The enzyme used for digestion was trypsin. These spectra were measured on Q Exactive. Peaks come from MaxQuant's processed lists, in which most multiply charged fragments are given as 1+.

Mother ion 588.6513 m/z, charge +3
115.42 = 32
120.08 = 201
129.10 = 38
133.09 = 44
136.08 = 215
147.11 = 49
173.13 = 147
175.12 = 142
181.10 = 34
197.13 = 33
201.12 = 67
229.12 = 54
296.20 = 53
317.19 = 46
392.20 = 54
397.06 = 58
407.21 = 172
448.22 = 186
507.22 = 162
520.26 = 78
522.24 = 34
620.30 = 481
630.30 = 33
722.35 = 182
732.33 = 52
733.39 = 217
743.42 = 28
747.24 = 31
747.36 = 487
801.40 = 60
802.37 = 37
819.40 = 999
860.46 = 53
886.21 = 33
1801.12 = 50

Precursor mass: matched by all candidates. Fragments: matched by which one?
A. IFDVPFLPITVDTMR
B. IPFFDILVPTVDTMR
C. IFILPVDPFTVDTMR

Answer B: IPFFDILVPTVDTMR.

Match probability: 99%
Fragment ions:
- y1, 175.12
- y3, 407.21
- y4, 522.24
- y6, 722.35
- y7, 819.40
- b5, 620.30
- b6, 733.39
- y7-H2O, 801.40
- y7-NH3, 802.37
- int TV-CO, 173.13
- int VP, 197.13
- int TV, 201.12
- int DI, 229.12
- int PFF, 392.20
- int PFFD, 507.22
- Imm-F, 120.08